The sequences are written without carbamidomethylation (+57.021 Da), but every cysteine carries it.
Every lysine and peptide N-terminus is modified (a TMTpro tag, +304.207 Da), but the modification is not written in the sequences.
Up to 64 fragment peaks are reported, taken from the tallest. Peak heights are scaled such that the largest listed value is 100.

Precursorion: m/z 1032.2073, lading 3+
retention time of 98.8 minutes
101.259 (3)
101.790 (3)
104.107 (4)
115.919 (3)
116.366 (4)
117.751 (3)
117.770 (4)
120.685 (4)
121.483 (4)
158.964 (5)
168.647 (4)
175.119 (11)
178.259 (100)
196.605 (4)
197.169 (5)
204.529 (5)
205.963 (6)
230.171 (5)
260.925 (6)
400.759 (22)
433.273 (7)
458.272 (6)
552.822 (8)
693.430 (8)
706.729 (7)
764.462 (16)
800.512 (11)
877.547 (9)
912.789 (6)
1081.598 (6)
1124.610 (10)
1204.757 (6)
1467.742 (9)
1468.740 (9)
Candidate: QLFALSCAAEEQGMLPEDLSGVIRR, probable, 90%
Modified residues: only the fixed ones
Elemental formula: C127[13C]7H221N35[15N]2O42S2
Theoretical neutral mass: 3093.5912 Da
Precursor error: +2.9 ppm
Matched intensity: 31%
Protein's organism: Mus musculus
Precursor neutral mass: 3093.600 Da
Explained peaks: 175.119 [y1] | 400.759 [y7++] | 433.273 [b1] | 458.272 [y8++] | 693.430 [b3] | 764.462 [b4] | 800.512 [y7] | 877.547 [b5] | 1124.610 [b7]

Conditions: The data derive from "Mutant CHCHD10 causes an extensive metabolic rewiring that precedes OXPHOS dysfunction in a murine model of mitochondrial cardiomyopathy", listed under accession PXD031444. The biological material was derived from Mus musculus. Sample conditions: material: heart. Proteolysis: trypsin. Acquisition details: instrument Orbitrap Fusion Lumos, fragmentation HCD.